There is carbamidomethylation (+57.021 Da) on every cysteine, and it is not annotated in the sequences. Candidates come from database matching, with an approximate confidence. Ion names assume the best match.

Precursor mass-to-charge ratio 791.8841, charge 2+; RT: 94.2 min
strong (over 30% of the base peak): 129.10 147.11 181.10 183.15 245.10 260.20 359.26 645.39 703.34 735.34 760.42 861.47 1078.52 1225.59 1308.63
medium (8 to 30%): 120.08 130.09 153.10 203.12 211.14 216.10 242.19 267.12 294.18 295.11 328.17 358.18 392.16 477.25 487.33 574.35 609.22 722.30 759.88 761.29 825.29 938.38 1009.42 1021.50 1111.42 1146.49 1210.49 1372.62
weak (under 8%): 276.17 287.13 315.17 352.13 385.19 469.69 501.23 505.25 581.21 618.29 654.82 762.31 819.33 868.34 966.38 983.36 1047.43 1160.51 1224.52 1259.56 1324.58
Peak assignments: y1 (147.11), y2 (260.20), y3 (359.26), y4 (487.33), y5 (574.35), y6 (645.39), y7 (760.42), y8 (861.47), y9 (1021.50), y10 (1078.52), y11 (1225.59), y12 (1372.62), y13^2 (735.34), b2 (211.14), b3 (358.18), b4 (505.25), b6 (722.30), b8 (938.38), b9 (1009.42), b11 (1224.52), y1-H2O (129.10), y1-NH3 (130.09), y2-H2O (242.19), y12-CH4SO (1308.63), y13-CH4SO^2 (703.34), b3-CH4SO (294.18), a2 (183.15), a4 (477.25), precursor-CH4SO^2 (759.88), int. SQ (216.10), int. PM(+15.99) (245.10), int. M(+15.99)F-CO (267.12), int. ASQ (287.13), int. M(+15.99)F (295.11), int. SQV (315.17), int. M(+15.99)FG (352.13), int. PM(+15.99)F (392.16), int. PM(+15.99)FGC (609.22), immonium F (120.08)
Peptide candidates:
* LPM(+15.99)FGCTDASQVLK [0.99]
Modifications: oxidation on M3
Calculated mass: 1581.7531 Da
Precursor mass error: +0.3 ppm
Intensity explained: 84%
Cleavages seen: 13 of 13
Precursor neutral mass: 1581.754 Da
Residues the ladder does not order: none

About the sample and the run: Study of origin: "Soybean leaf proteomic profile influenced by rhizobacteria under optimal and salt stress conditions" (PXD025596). Biological source: Glycine max. Recorded for this sample: material: leaf; setting: growth chamber, vermiculite; time: 28 days after planting. Proteolysis: trypsin. Instrument: Q Exactive HF.